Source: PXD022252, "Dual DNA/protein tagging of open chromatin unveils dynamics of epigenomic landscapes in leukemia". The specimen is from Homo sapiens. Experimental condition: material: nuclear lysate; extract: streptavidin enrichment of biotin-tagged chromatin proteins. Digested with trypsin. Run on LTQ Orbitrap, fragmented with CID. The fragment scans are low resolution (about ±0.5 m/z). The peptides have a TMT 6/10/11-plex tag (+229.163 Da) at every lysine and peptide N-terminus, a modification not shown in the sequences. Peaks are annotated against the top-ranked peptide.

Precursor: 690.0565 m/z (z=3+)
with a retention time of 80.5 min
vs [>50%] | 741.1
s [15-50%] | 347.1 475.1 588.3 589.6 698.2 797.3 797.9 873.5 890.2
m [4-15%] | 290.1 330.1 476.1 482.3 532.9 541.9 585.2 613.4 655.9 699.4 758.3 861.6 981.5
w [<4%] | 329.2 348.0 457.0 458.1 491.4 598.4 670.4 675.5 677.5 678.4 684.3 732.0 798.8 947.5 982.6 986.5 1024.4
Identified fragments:
y2 +DR	290.1
y3 +G	347.1
y4 +Q	475.1
y5 +L	588.3
y7 +AV	758.3
y8 +D	873.5
y9 +L	986.5
b3 +LNQ	585.2
b4 +L	698.2
b7 +PSV	981.5
b8^2 +T	541.9
b9^2 +L	598.4
b10^2 +D	655.9
b12^2 +AV	741.1
b13^2 +L	797.9
b14^2 +Q	861.6
b15^2 +G	890.2
b16^2 +D	947.5
y3-NH3	330.1
y4-NH3	458.1
b8-H2O^2	532.9
b9-H2O^2	589.6
b12-H2O^2	732.0
y4 13C	476.1
b7 13C	982.6
Potential peptides:
* LNQLPSVTLDAVLQGDR, probability 99%
Theoretical neutral mass: 2067.1527 Da; Mass error: -2.4 ppm; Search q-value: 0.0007; Protein match: Histone-lysine N-methyltransferase, H3 lysine-36 specific (NSD1, Q96L73); Position in protein: 1056-1072; Precursor neutral mass: 2067.148 Da; Order not fixed by the main ion series: L1-Q3, P5-V7, A11-V12